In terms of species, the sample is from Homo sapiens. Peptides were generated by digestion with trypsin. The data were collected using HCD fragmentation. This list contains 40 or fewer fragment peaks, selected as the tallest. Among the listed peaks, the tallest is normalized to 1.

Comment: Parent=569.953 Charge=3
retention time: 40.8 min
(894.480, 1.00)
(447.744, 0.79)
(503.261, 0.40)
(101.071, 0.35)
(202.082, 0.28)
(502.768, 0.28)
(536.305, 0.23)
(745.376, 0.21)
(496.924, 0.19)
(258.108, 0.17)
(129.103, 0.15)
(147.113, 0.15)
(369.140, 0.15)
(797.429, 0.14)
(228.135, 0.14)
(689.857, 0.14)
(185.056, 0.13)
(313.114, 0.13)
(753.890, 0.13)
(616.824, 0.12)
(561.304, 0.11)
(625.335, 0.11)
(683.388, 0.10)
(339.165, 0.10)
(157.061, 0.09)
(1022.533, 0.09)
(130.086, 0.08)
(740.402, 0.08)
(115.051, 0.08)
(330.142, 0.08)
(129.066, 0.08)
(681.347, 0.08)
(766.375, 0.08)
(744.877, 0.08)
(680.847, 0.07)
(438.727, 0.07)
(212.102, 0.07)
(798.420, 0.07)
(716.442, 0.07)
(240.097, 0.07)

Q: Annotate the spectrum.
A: 894.480 (y(9)), 447.744 (y(9) 2+), 503.261 (y(10)-NH3 2+), 101.071 (immonium Q), 202.082 (b(2)), 502.768 (y(10)-H2O 2+), 745.376 (y(14)-NH3 2+), 258.108 (int. QE), 129.103 (y(1)-H2O), 147.113 (y(1)), 797.429 (y(8)), 228.135 (int. QV), 689.857 (y(13) 2+), 185.056 (b(2)-NH3), 313.114 (b(3)-NH3), 753.890 (y(14) 2+), 616.824 (y(12)-NH3 2+), 561.304 (y(11) 2+), 625.335 (y(12) 2+), 683.388 (y(6)), 1022.533 (y(10)), 130.086 (y(1)-NH3), 740.402 (y(7)), 115.051 (int. GG), 330.142 (b(3)), 681.347 (y(13)-NH3 2+), 744.877 (y(14)-H2O 2+), 680.847 (y(13)-H2O 2+), 212.102 (int. PGG), 240.097 (int. QE-H2O)

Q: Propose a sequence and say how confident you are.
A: SNQEQVQPGGPPRGEK, probability 99%